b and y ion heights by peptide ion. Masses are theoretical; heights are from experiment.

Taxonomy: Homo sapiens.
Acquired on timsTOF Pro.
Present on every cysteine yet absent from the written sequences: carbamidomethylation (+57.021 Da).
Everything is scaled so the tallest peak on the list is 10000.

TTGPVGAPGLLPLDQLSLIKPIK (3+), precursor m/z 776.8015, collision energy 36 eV
873.0504 10000 [y16++]
937.0797 7402 [y18++]
357.2496 5420 [y3]
456.2453 4189 [b5]
798.5447 4106 [y7]
485.3446 3826 [y4]
513.2667 3660 [b6]
584.3038 3604 [b7]
682.9292 3604 [y12++]
964.5462 3379 [b11]
824.5240 3352 [y15++]
1364.8512 3296 [y12]
1063.6510 2849 [y21++]
711.5127 2402 [y6]
634.4028 2374 [y11++]
986.6139 2374 [y19++]
739.4713 2262 [y13++]
911.6288 2179 [y8]
598.4286 2151 [y5]
356.2600 2039 [y6++]
260.1969 1956 [y2]
796.0133 1956 [y14++]
1035.1403 1956 [y20++]
681.3566 1927 [b8]
851.4622 1871 [b10]
908.5690 1815 [y17++]
520.3474 1760 [y9++]
260.1241 1676 [b3]
399.7760 1620 [y7++]
738.3781 1481 [b9]
1039.6874 1312 [y9]
1267.7983 1145 [y11]
357.1768 1118 [b4]
577.8608 838 [y10++]
456.3181 670 [y8++]
1477.9352 559 [y13]
1591.0193 559 [y14]
1289.7100 335 [b14]
1154.7144 279 [y10]

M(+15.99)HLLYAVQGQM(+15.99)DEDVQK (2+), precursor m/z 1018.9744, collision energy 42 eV
674.3331 10000 [b5]
398.1856 9658 [b3]
275.1714 7690 [y2]
745.3702 7437 [b6]
511.2697 6836 [b4]
880.3717 6323 [y7]
618.3093 5728 [y5]
374.2398 4614 [y3]
1065.4517 4358 [y9]
844.4386 3247 [b7]
285.1016 2991 [b2]
1363.6158 2222 [y12]
1008.4302 1965 [y8]
489.2668 1794 [y4]
1292.5787 940 [y11]
733.3363 854 [y6]
972.4971 854 [b8]
1193.5103 854 [y10]
1639.7632 854 [y14]

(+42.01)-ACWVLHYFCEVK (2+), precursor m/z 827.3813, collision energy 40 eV
559.2333 10000 [b4]
274.0856 8271 [b2]
682.3229 6250 [y5]
460.1649 5674 [b3]
1279.5387 5674 [b9]
672.3174 5479 [b5]
982.4451 5386 [y7]
845.3862 5288 [y6]
972.4396 5288 [b7]
375.2238 5190 [y3]
1194.5975 4905 [y9]
246.1812 4231 [y2]
1119.5081 4038 [b8]
535.2545 3845 [y4]
1380.6769 3462 [y10]
809.3763 2212 [b6]
1408.5813 1923 [b10]
1095.5292 961 [y8]

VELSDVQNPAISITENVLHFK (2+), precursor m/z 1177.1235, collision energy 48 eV
1166.6052 10000 [b11]
885.4312 8369 [b8]
294.1812 7036 [y2]
987.5258 6001 [y8]
1100.6099 5405 [y9]
229.1183 5259 [b2]
429.2344 5259 [b4]
544.2613 5259 [b5]
643.3297 5259 [b6]
342.2024 5112 [b3]
982.4840 4888 [b9]
1053.5211 4814 [b10]
1187.6418 3630 [y10]
771.3883 3333 [b7]
1468.8158 3186 [y13]
431.2401 3037 [y3]
544.3242 2666 [y4]
757.4355 2593 [y6]
1300.7260 815 [y11]
1582.8588 815 [y14]

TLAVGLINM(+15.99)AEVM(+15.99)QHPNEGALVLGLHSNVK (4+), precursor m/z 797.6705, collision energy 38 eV
754.4206 10000 [y7]
774.4307 6938 [y15++]
555.3501 6865 [b6]
215.1390 5894 [b2]
292.6612 5522 [y5++]
1030.0413 5522 [y19++]
385.2445 5225 [b4]
697.3992 5073 [y6]
990.9795 4775 [b18++]
286.1761 4702 [b3]
377.7140 4478 [y7++]
906.9894 4253 [y17++]
349.2032 4180 [y6++]
447.2562 4180 [y4]
1130.0812 4180 [y21++]
360.2242 4031 [y3]
980.5071 3955 [y18++]
668.4341 3879 [b7]
442.2660 3582 [b5]
584.3151 3433 [y5]
842.9601 3433 [y16++]
867.5047 3433 [y8]
434.2560 3059 [y8++]
1000.5496 2761 [b10]
1260.6204 2015 [y23++]
1094.5626 1045 [y20++]

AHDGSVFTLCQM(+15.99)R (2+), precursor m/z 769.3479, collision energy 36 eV
209.1033 10000 [b2]
468.1837 7119 [b5]
824.3753 7119 [y6]
714.3206 5762 [b7]
324.1302 5439 [b3]
1329.5925 5439 [y11]
610.2436 4641 [y4]
1214.5657 4480 [y10]
567.2521 3521 [b6]
1070.5122 3040 [y8]
723.3276 960 [y5]
1157.5442 960 [y9]
815.3682 800 [b8]
971.4437 800 [y7]

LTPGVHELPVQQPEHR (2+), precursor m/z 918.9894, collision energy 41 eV
605.3406 10000 [b6]
538.2732 7896 [y4]
847.4672 6841 [b8]
312.1779 6709 [y2]
1103.5956 6445 [y9]
468.2816 6313 [b5]
734.3832 6055 [b7]
893.4588 5923 [y7]
990.5115 5000 [y8]
666.3318 4473 [y5]
1232.6382 4343 [y10]
1369.6971 1316 [y11]

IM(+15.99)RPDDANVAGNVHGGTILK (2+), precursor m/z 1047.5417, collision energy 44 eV
417.2278 10000 [b3]
815.3716 8916 [b7]
995.5632 7710 [y10]
1369.6528 7109 [b13]
1028.4829 6265 [b9]
824.4988 5781 [y8]
725.4305 5664 [y7]
629.3076 4819 [b5]
1506.7118 4819 [b14]
1270.5845 4458 [b12]
588.3715 3494 [y6]
474.3286 3252 [y4]
1099.5200 2891 [b10]
1465.7758 2410 [y15]
744.3345 1566 [b6]